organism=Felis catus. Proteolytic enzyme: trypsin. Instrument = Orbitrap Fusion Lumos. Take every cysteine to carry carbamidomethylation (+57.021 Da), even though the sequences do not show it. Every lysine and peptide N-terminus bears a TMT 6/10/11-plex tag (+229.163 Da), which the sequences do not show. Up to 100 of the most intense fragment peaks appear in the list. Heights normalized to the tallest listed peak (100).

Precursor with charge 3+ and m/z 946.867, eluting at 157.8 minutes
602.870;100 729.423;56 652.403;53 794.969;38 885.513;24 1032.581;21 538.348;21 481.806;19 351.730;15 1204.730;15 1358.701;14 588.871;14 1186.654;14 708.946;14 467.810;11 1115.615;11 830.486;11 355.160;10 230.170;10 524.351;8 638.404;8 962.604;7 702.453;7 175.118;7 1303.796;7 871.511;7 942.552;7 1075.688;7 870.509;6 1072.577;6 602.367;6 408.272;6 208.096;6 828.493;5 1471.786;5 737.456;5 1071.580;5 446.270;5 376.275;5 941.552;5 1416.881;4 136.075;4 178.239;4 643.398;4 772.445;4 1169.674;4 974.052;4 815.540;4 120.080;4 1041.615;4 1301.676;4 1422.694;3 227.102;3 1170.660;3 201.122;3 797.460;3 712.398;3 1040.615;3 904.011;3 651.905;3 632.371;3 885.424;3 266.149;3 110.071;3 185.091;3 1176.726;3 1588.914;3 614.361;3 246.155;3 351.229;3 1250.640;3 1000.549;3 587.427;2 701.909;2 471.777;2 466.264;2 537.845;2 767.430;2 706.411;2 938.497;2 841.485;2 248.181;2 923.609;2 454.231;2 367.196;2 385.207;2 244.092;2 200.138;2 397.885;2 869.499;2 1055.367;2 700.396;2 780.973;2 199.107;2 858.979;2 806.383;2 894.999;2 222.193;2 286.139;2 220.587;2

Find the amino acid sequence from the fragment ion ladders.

Given a precursor m/z of 946.867 and a charge of 3+, the neutral mass equals 2837.579 Da.

Starting from water plus a proton (19.018), the y series reads from the C-terminus:
y1 175.118: +156.100 = R
y2 246.155: +71.037 = A
y4 446.270: +200.115 = a gap that may be L/I + S, or T + V (this step gives no order)
y6 632.371: +186.101 = a gap that may be S + V (this step gives no order)
y7 729.423: +97.052 = P
y8 828.493: +99.070 = V
y9 885.513: +57.020 = G
y10 1032.581: +147.068 = F
y ion 1422.694: +390.113 = an unresolved gap
What remains between the final y ion and the whole peptide (MH+)? 1415.89 = an unresolved gap

b ions in order from the N-terminus, measured from a proton (1.007):
b1 587.427: +586.420 = K(+229.16) with the terminal +229.16
b2 702.453: +115.026 = D
b3 815.540: +113.087 = L/I
b4 962.604: +147.064 = F
b5 1075.688: +113.084 = L/I
b6 1204.730: +129.042 = E
b7 1303.796: +99.066 = V
b8 1416.881: +113.085 = L/I

So far the sequence reads KDLFLEVL[390.113 Da]FGVP[186.101 Da][200.115 Da]AR, with masses in place of the unread parts. L = Leu or Ile.

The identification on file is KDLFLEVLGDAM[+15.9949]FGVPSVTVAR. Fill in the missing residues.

390.113 = GDAM[+15.9949] (calculated 390.121)
186.101 = SV (calculated 186.100)
200.115 = TV (calculated 200.116)
Total: 2837.577 Da calculated, 2837.579 Da from the precursor.

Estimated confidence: near certain, 99%
Labelled peaks: 120.08 F immonium; 175.12 y1; 185.09 int. PS; 201.12 int. VT; 230.17 cleaved tag; 244.09 int. GDA; 246.16 y2; 286.14 int. LGD; 351.73 b2 2+; 385.21 int. VLGD; 408.27 b3 2+; 446.27 y4; 481.81 b4 2+; 538.35 b5 2+; 587.43 b1; 602.87 b6 2+; 614.36 y6-H2O; 632.37 y6; 643.40 b7-H2O 2+; 652.40 b7 2+; 702.45 b2; 708.95 b8 2+; 712.40 y7-NH3; 729.42 y7; 737.46 b9 2+; 794.97 b10 2+; 815.54 b3; 828.49 y8; 830.49 b11 2+; 885.51 y9; 895.00 b12-H2O 2+; 904.01 b12 2+; 962.60 b4; 1032.58 y10; 1075.69 b5; 1115.62 y11-CH4SO; 1186.65 y12-CH4SO; 1204.73 b6; 1301.68 y13-CH4SO; 1303.80 b7; 1358.70 y14-CH4SO; 1416.88 b8; 1422.69 y14; 1471.79 y15-CH4SO